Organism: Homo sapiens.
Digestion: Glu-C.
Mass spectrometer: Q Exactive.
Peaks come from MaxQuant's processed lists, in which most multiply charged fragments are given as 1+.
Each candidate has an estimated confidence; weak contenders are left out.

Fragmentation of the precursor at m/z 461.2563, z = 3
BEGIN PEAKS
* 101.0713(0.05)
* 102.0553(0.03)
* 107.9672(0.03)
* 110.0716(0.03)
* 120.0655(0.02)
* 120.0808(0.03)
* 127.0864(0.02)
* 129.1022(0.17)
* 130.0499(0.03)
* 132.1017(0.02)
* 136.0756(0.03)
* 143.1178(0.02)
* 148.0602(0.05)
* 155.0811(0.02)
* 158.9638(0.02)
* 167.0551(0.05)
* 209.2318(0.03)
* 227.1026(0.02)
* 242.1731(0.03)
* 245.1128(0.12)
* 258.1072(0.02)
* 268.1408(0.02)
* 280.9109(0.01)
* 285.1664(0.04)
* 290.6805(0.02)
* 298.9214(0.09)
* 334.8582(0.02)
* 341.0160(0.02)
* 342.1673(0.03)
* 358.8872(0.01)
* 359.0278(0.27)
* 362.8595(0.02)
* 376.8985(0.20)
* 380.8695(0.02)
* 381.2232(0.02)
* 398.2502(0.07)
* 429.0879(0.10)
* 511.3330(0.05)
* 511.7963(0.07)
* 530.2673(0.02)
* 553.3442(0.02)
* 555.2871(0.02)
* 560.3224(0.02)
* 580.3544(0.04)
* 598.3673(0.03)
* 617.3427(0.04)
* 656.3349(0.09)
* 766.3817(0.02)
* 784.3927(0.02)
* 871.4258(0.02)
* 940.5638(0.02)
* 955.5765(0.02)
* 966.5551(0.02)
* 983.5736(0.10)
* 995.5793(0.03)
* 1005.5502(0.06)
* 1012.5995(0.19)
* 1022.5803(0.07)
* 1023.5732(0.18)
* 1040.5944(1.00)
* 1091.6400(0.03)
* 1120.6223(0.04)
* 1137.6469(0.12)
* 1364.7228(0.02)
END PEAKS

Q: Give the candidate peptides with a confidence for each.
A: QRILSQTRGPPE
Certainty: confident

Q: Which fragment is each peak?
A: a1 at 101.07, immonium E at 102.06, int(GP-CO) at 127.09, y1-H2O at 130.05, y1 at 148.06, int(GP) at 155.08, y2-H2O at 227.10, y2 at 245.11, b2-NH3 at 268.14, b2 at 285.17, b5-H2O^2+ at 290.68, y3 at 342.17, b3-NH3 at 381.22, b3 at 398.25, b4 at 511.33, b9-H2O^2+ at 511.80, y5 at 555.29, b10-H2O^2+ at 560.32, b5-H2O at 580.35, b5 at 598.37, y6 at 656.33, y7-H2O at 766.38, y7 at 784.39, y8 at 871.43, a8 at 955.58, b8-NH3 at 966.56, b8 at 983.57, a9 at 1012.60, b9-H2O at 1022.58, b9-NH3 at 1023.57, b9 at 1040.59, b10-NH3 at 1120.62, b10 at 1137.65

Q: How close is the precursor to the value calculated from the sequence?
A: The calculated m/z equals 461.2564; accordingly, the error equals -0.2 ppm.